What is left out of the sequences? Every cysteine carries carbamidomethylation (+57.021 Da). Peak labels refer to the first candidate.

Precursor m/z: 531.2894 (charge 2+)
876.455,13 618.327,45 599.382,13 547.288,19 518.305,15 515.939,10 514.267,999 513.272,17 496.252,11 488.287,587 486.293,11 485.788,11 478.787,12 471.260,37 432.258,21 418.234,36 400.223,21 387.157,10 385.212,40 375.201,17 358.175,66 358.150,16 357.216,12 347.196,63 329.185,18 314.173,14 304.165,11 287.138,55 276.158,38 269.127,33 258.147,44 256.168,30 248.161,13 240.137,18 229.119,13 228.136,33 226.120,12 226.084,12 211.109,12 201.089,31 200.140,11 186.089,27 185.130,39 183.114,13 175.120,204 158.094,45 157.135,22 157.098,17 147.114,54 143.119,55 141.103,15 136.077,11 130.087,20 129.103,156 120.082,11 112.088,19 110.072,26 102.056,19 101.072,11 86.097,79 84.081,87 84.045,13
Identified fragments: no ion series assigned
What it could be: no reliable match
Measured neutral mass: 1060.564 Da

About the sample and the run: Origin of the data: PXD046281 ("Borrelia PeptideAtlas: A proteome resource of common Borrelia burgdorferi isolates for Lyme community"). Sample organism: Borreliella burgdorferi. Experimental condition: run type: fraction series; strain: B31-5A4; extract: total proteome, high pH reversed-phase fractionation; fraction: fraction 2.